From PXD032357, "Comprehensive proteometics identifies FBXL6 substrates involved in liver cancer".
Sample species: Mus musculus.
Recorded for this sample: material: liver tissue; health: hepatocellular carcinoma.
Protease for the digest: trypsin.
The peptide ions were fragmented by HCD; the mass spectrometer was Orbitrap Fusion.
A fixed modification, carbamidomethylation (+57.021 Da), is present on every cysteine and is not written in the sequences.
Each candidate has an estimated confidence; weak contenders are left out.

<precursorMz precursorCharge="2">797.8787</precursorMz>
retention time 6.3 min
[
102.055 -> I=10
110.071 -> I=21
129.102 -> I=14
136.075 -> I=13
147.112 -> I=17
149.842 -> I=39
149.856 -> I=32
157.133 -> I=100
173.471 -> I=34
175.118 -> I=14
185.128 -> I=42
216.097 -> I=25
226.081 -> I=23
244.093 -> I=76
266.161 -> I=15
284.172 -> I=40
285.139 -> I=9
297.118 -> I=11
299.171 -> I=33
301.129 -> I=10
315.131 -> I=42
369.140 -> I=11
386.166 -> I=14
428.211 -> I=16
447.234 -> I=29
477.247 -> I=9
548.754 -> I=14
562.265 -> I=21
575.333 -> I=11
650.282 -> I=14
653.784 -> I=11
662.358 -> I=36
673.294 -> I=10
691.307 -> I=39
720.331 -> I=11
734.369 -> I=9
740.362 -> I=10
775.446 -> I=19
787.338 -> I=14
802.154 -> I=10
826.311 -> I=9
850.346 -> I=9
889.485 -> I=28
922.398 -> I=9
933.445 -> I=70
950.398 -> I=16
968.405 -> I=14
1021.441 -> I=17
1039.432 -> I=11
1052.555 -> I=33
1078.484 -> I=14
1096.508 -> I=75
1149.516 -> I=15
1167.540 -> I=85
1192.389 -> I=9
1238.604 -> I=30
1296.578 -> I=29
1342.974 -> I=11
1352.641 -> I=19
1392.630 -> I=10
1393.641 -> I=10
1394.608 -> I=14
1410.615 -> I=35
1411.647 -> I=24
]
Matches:
* AINEAYK[+114.0429]EDYHK [99%]
PTMs: a diglycine remnant of ubiquitin on K7; Elemental formula: C70H103N19O24; Error: +0.3 ppm; Intensity explained: 65%; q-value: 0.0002; Stretches of unproven order: A1-I2
Annotated peaks: 157.133 -> a2, 1167.540 -> y8, 244.093 -> internal NE, 1096.508 -> y7, 933.445 -> y6, 315.131 -> internal NEA, 185.128 -> b2, 284.172 -> y2, 691.307 -> y5, 1410.615 -> y10, 299.171 -> b3, 447.234 -> y3, 1296.578 -> y9, 216.097 -> internal NE-CO, 226.081 -> internal NE-H2O, 562.265 -> y4, 110.071 -> Imm-H, 147.112 -> y1, 428.211 -> b4, 266.161 -> y2-H2O, 1149.516 -> y8-H2O, 129.102 -> y1-H2O, 650.282 -> internal YK[+114.0429]ED, 548.754 -> y7²⁺, 1078.484 -> y7-H2O, 136.075 -> Imm-Y, 297.118 -> internal NEA-H2O, 673.294 -> y5-H2O, 1393.641 -> y10-H2O+i, 301.129 -> internal YH, 1392.630 -> y10-H2O, 102.055 -> Imm-E, 477.247 -> internal AYK[+114.0429]